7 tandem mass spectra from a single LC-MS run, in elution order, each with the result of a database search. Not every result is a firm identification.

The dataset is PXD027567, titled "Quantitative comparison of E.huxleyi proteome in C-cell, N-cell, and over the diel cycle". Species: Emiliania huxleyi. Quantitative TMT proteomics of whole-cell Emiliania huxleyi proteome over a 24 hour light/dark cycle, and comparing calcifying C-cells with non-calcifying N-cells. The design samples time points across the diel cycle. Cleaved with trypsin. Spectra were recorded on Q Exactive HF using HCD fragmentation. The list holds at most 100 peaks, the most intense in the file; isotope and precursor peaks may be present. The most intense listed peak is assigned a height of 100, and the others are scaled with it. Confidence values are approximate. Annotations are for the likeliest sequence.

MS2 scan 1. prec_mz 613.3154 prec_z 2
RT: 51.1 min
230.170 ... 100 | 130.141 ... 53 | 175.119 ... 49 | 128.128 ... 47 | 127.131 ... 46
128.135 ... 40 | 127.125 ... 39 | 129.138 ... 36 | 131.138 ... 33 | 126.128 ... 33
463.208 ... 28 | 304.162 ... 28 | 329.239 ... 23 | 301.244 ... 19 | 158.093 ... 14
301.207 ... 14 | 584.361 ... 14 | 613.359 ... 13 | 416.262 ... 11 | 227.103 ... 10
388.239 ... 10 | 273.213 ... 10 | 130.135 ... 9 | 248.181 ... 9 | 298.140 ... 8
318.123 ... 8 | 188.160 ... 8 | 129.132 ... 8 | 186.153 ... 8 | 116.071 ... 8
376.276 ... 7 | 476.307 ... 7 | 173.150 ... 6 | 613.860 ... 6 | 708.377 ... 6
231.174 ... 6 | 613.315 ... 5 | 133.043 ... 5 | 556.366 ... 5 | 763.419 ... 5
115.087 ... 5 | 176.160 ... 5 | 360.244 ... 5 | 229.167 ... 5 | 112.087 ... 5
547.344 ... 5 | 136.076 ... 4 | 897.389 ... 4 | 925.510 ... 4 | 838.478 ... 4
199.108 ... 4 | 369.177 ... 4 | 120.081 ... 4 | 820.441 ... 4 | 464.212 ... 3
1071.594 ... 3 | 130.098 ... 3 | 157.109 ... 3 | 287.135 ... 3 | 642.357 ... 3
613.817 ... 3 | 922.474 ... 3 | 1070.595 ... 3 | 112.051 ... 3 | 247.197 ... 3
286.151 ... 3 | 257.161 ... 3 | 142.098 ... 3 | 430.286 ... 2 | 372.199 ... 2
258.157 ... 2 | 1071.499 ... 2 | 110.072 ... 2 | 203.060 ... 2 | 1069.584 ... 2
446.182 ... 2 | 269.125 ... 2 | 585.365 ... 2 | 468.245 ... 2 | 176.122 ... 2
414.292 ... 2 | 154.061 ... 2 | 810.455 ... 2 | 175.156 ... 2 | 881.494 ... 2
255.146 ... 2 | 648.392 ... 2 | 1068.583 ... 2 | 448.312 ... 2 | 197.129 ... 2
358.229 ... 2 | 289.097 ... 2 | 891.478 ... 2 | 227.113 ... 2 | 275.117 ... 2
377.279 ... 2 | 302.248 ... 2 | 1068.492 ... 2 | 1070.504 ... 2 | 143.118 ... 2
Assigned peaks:
- 175.12: y1 +R
- 463.21: y4 +GAC(+57.02)
- 897.39: y8
- 329.24: b1 +(+229.16)-V
- 476.31: b2 +F
- 547.34: b3 +A
- 648.39: b4 +T
- 763.42: b5 +D
- 820.44: b6 +G
- 891.48: b7 +A
- 157.11: y1-18
- 158.09: y1-17
- 318.12: y2-17
- 446.18: y4-17
- 301.24: a1
- 448.31: a2
- 613.32: precursor^2+
- 289.10: internal GAC(+57.02)
- 112.09: immonium R-17
- 120.08: immonium F
- 133.04: immonium C(cam)
- 230.17: whole tag
- 126.13: tag reporter
- 127.13: tag reporter
- 127.13: tag reporter
- 128.13: tag reporter
- 128.14: tag reporter
- 129.13: tag reporter
- 129.14: tag reporter
- 130.14: tag reporter
- 130.14: tag reporter
- 131.14: tag reporter
- 176.12: y1 13C
- 231.17: whole tag 13C
- 302.25: a1 13C
- 464.21: y4 13C
- 613.82: precursor^2+ 13C
Rank 1: (+229.16)-VFATDGAC(+57.02)R (prob. 95%)
Mods: a TMT 6/10/11-plex tag on the N-terminus and carbamidomethylation on C8
Further peaks fit a co-eluting peptide: (+229.16)-ASPVPEAAVR (2+, m/z 613.36): b2 388.24, y4 416.26, b4 584.36, y6 642.36, b6 810.46, y8 838.48, b7 881.49, y9 925.51

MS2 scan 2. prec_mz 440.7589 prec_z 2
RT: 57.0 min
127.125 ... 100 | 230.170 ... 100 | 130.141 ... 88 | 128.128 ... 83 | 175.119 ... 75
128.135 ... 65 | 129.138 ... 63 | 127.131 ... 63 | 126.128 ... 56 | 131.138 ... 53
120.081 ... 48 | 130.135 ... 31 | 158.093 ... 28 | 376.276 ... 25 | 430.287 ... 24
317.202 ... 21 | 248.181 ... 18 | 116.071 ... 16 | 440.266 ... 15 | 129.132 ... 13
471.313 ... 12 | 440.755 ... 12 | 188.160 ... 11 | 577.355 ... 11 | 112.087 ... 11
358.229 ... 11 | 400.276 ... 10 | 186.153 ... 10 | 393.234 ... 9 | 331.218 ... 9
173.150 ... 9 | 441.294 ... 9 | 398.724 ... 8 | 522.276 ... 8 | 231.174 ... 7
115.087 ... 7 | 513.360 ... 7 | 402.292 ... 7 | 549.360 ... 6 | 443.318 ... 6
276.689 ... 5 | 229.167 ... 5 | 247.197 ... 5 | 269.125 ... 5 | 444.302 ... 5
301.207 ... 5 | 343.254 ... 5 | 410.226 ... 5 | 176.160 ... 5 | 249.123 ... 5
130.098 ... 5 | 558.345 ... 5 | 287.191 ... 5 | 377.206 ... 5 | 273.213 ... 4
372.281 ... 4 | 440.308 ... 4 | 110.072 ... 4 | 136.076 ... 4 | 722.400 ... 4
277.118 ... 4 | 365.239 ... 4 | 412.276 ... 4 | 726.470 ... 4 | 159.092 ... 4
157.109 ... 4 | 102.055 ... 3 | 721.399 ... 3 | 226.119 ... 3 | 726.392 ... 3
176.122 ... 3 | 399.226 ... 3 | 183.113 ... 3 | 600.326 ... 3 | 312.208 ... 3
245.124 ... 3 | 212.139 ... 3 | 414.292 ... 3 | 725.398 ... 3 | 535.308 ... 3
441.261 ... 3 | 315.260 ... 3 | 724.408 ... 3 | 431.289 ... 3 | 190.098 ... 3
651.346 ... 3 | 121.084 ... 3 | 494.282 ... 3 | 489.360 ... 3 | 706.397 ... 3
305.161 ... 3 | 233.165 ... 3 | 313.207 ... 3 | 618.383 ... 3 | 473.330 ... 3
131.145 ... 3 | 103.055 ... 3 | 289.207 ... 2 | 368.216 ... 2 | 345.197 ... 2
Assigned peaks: none
Rank 1: unassigned

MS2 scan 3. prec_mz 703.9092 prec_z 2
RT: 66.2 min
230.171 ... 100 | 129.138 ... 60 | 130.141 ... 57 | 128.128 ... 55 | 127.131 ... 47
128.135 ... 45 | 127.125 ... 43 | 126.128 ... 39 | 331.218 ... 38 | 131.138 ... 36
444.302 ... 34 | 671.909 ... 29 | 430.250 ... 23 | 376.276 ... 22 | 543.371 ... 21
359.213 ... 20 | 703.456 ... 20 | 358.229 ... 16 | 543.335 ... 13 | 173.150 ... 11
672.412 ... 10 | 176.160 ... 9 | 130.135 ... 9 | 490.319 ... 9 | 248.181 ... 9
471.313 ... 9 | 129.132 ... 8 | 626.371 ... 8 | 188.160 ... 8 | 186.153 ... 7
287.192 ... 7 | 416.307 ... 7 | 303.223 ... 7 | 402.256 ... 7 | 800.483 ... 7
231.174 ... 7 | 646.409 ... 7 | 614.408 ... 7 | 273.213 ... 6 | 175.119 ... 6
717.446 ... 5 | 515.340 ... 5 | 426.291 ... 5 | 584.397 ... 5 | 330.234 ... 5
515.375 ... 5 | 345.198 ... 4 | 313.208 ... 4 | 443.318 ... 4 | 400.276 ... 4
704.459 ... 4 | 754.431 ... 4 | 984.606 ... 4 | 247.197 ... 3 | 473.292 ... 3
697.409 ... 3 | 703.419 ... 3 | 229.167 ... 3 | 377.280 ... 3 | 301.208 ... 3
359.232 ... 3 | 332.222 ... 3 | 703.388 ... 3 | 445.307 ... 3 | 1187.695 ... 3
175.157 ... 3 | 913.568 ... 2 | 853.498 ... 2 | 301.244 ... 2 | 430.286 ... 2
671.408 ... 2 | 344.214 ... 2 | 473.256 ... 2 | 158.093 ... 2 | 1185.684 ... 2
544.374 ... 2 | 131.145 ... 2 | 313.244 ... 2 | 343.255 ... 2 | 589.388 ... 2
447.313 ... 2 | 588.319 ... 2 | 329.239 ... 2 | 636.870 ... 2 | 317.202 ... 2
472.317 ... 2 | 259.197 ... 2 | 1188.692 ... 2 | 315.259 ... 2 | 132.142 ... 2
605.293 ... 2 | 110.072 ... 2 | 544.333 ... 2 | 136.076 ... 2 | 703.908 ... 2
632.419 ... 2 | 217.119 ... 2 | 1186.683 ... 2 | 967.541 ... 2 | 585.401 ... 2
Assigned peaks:
- 376.28: y1 +K(+229.16)
- 490.32: y2 +N
- 589.39: y3 +V
- 646.41: y4 +G
- 717.45: y5 +A
- 359.21: b1 +(+229.16)-E
- 430.25: b2 +A
- 543.34: b3 +L
- 473.29: y2-17
- 800.48: y6-64
- 913.57: y7-64
- 984.61: y8-64
- 626.37: b4-64
- 697.41: b5-64
- 754.43: b6-64
- 853.50: b7-64
- 967.54: b8-64
- 331.22: a1
- 402.26: a2
- 515.34: a3
- 671.91: precursor-64^2+
- 703.91: precursor^2+
- 230.17: whole tag
- 126.13: tag reporter
- 127.13: tag reporter
- 127.13: tag reporter
- 128.13: tag reporter
- 128.14: tag reporter
- 129.13: tag reporter
- 129.14: tag reporter
- 130.14: tag reporter
- 130.14: tag reporter
- 131.14: tag reporter
- 131.15: tag reporter
- 132.14: tag reporter 13C
- 231.17: whole tag 13C
- 332.22: a1 13C
- 377.28: y1 13C
- 544.33: b3 13C
- 672.41: precursor-64^2+ 13C
Rank 1: (+229.16)-EALM(+15.99)AGVNK(+229.16) (prob. 98%)
Mods: a TMT 6/10/11-plex tag on the N-terminus, oxidation on M4 and a TMT 6/10/11-plex tag on K9

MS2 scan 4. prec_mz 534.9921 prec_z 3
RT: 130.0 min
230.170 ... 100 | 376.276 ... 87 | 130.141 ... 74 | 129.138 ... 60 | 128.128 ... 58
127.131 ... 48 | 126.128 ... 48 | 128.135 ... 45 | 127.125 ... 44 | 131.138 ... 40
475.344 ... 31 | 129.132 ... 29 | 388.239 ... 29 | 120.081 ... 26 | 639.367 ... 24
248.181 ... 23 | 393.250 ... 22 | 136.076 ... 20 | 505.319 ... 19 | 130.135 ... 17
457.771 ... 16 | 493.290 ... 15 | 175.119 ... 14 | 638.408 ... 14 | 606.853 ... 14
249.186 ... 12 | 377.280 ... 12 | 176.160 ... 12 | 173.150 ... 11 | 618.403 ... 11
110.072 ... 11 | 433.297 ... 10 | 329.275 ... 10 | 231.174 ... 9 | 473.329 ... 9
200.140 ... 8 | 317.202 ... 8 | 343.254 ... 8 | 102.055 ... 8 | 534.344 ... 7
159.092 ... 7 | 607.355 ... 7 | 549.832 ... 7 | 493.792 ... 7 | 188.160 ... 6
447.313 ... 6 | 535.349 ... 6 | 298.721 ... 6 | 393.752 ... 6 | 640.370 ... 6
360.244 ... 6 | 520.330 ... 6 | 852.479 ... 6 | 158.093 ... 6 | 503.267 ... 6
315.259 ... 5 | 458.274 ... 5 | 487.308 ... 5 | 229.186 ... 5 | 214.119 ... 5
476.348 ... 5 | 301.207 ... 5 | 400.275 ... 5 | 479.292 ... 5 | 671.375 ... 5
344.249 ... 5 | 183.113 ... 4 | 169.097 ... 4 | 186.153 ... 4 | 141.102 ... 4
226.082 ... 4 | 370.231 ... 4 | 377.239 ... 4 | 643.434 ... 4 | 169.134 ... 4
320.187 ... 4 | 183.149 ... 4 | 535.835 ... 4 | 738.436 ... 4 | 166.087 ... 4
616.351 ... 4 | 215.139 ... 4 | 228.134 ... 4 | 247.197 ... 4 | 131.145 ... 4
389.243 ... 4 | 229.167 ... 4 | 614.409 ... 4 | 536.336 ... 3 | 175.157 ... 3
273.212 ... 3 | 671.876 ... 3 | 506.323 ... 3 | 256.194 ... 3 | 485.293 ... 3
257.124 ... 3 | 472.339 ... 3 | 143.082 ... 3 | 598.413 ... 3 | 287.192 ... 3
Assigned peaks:
- 376.28: y1 +K(+229.16)
- 475.34: y2 +V
- 638.41: y3 +Y
- 317.20: b1 +(+229.16)-S
- 388.24: b2 +A
- 485.29: b3 +P
- 639.37: b5 +PG
- 738.44: b6 +V
- 852.48: b7 +N
- 370.23: b2-18
- 360.24: a2
- 136.08: immonium Y
- 230.17: whole tag
- 126.13: tag reporter
- 127.13: tag reporter
- 127.13: tag reporter
- 128.13: tag reporter
- 128.14: tag reporter
- 129.13: tag reporter
- 129.14: tag reporter
- 130.14: tag reporter
- 130.14: tag reporter
- 131.14: tag reporter
- 131.15: tag reporter
- 231.17: whole tag 13C
- 377.28: y1 13C
- 389.24: b2 13C
- 476.35: y2 13C
- 640.37: b5 13C
Rank 1: (+229.16)-SAPPGVNIYVK(+229.16) (prob. 98%)
Mods: a TMT 6/10/11-plex tag on the N-terminus and a TMT 6/10/11-plex tag on K11

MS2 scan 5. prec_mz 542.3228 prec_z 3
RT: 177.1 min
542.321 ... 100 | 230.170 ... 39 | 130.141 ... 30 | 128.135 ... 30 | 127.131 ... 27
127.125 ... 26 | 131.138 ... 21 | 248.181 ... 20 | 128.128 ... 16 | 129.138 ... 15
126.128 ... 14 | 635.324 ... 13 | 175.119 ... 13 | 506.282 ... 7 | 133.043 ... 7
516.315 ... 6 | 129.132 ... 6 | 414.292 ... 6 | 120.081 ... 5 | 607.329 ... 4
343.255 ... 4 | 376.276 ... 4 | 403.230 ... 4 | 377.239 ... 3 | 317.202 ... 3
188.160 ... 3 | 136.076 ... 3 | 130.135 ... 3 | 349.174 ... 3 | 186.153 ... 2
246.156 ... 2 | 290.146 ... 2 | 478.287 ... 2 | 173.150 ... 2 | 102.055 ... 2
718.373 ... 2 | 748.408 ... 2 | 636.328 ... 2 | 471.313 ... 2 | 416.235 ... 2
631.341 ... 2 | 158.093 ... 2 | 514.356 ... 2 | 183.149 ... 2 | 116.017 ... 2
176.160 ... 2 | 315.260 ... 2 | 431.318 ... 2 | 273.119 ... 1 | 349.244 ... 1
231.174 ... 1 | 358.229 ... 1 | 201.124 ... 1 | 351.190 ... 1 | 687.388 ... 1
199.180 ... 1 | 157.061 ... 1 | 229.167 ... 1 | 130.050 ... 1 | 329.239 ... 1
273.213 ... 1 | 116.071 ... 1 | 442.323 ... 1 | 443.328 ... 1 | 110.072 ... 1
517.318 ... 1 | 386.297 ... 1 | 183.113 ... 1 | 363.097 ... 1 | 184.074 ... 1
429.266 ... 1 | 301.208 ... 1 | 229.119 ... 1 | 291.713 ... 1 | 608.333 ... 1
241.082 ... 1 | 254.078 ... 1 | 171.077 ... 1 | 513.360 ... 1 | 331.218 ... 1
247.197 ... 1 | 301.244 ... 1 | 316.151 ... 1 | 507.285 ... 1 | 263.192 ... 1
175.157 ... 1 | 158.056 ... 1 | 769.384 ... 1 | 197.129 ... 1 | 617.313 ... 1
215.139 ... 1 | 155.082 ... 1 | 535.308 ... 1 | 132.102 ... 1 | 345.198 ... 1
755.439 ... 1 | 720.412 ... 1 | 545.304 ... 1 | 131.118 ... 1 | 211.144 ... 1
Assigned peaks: none
Rank 1: unassigned

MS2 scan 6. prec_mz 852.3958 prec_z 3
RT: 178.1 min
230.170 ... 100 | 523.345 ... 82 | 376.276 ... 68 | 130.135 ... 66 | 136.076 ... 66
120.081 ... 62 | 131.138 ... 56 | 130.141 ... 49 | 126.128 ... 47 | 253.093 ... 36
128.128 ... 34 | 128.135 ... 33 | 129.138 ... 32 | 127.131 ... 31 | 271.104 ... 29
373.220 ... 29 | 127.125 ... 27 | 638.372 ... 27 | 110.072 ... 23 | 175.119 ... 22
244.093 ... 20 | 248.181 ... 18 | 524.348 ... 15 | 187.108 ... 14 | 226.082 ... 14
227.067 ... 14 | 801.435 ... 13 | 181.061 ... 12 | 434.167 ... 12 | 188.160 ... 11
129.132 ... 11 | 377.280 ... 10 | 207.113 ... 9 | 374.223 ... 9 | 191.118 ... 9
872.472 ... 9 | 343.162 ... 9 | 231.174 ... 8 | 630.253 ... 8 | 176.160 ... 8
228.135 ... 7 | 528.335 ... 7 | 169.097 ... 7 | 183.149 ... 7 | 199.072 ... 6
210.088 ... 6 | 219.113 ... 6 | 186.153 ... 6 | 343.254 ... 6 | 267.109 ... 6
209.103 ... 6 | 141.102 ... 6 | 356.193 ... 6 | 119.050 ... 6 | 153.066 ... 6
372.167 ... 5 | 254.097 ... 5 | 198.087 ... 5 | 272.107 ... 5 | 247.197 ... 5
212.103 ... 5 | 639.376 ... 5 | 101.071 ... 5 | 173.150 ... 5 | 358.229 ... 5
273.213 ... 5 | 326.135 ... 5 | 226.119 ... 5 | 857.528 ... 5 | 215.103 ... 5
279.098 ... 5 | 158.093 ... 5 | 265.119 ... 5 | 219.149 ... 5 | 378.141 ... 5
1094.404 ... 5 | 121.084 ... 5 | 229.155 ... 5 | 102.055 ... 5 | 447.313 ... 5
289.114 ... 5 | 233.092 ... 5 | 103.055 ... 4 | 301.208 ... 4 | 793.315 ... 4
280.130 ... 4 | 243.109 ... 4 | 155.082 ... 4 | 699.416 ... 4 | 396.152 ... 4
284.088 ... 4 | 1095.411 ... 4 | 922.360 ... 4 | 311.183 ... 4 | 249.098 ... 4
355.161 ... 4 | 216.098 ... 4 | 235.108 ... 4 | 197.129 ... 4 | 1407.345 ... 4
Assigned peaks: none
Rank 1: unknown

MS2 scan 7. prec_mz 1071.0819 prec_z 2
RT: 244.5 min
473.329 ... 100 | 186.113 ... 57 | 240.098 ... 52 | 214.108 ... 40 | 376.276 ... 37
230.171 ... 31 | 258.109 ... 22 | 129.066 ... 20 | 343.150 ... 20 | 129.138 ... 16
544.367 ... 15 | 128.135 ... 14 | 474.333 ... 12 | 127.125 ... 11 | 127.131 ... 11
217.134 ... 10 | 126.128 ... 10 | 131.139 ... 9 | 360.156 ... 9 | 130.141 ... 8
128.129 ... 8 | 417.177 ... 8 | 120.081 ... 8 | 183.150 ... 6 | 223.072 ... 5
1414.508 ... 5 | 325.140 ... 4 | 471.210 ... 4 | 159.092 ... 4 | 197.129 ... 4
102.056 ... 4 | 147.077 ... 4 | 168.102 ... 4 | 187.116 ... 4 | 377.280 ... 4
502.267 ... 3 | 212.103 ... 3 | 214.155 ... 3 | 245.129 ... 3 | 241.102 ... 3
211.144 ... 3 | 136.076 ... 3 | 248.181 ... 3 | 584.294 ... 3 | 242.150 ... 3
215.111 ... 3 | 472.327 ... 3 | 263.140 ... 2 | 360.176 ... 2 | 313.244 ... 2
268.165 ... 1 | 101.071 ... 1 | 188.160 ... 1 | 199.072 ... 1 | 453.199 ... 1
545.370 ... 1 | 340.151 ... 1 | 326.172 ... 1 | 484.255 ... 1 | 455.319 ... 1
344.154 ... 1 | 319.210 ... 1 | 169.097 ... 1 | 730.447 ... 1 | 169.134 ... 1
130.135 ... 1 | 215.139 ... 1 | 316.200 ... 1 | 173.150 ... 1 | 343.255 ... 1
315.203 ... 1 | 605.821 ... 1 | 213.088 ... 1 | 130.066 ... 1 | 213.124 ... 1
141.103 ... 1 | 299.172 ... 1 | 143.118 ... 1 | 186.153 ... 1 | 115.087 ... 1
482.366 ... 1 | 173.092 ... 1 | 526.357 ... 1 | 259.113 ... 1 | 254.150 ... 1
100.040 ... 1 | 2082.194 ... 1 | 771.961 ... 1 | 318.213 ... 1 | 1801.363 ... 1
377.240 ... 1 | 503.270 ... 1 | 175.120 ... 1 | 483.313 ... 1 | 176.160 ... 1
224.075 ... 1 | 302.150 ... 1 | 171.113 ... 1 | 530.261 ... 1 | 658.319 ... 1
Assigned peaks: none
Rank 1: no peptide assigned